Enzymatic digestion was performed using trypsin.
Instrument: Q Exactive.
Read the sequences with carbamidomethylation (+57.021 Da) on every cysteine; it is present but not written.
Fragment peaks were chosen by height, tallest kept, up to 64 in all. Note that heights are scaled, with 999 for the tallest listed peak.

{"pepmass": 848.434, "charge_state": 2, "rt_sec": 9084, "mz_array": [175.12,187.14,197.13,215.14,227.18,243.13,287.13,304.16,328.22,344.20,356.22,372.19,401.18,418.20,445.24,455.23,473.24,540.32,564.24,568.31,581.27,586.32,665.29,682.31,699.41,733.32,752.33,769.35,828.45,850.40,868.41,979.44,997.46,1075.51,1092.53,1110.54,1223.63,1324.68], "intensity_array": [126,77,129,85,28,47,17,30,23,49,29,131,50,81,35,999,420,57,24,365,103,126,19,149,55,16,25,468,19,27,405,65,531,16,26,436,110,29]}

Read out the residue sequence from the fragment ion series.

Precursor neutral mass is 1694.853 Da (m/z 848.434, charge state 2+).

The y series is read from the C-terminus and starts from water plus a proton (19.018):
y1 175.12: +156.10 = R
y2 304.16: +129.04 = E
y3 418.20: +114.04 = N
y4 581.27: +163.07 = Y
y5 682.31: +101.04 = T
y6 769.35: +87.04 = S
y7 868.41: +99.06 = V
y8 997.46: +129.05 = E
y9 1110.54: +113.08 = L/I
y10 1223.63: +113.09 = L/I
y11 1324.68: +101.05 = T
Last y ion to whole peptide (MH+): 371.18 = a stretch of undetermined residues

b series, N-terminal end first, starting from the mass of a proton (1.007):
b? 372.19: +371.18 = a stretch of undetermined residues
b? 473.24: +101.05 = T
b? 586.32: +113.08 = L/I
b? 699.41: +113.09 = L/I
b? 828.45: +129.04 = E

The steps fix (371.18 Da)TLLEVSTYNER, where a mass stands for residues that they leave open. L is written for L/I.

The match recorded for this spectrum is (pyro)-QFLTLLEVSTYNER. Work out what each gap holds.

(pyro)-QFL accounts for the 371.18 gap (calc. 371.185).
Whole peptide: calculated 1694.852 Da, measured 1694.853.

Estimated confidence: confident, 99%
Fragment matches: 175.12 = y1, 187.14 = LT-CO internal, 197.13 = LT-H2O internal, 215.14 = LT internal, 227.18 = LL internal, 243.13 = LE internal, 287.13 = y2-NH3, 304.16 = y2, 328.22 = LTL internal, 344.20 = a3, 356.22 = LLE internal, 372.19 = b3, 401.18 = y3-NH3, 418.20 = y3, 445.24 = a4, 455.23 = b4-H2O, 473.24 = b4, 564.24 = y4-NH3, 568.31 = b5-H2O, 581.27 = y4, 586.32 = b5, 665.29 = y5-NH3, 682.31 = y5, 699.41 = b6, 752.33 = y6-NH3, 769.35 = y6, 828.45 = b7, 850.40 = y7-H2O, 868.41 = y7, 979.44 = y8-H2O, 997.46 = y8, 1092.53 = y9-H2O, 1110.54 = y9, 1223.63 = y10, 1324.68 = y11